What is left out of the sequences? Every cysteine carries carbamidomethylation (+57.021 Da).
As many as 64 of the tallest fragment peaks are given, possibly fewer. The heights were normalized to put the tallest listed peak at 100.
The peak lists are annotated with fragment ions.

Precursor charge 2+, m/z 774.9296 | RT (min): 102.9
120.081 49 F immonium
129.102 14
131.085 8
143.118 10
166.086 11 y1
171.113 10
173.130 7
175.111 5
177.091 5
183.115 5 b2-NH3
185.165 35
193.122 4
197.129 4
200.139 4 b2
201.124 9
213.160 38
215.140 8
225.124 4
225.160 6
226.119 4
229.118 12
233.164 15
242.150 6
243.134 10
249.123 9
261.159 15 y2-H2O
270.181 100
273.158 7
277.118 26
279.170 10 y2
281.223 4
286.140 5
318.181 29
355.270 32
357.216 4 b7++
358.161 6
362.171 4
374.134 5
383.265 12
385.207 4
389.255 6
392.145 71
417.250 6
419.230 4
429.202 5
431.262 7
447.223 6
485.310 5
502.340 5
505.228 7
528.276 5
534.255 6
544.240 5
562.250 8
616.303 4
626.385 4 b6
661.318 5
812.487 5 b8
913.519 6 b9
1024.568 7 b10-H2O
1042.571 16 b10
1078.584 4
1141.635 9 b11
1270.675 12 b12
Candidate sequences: {"AKLLAESVTEVEIF": 0.99}
Modified residues: none | Formula: C71H117N15O23 | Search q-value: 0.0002 | Taxon: Homo sapiens | Observed mass: 1547.845 Da | Order taken from the database: A1-K2, L3-E6

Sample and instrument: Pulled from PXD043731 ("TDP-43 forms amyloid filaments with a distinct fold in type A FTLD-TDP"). The sample was obtained from Homo sapiens. Protein cleavage by chymotrypsin. Recorded with HCD fragmentation (instrument: Orbitrap Eclipse).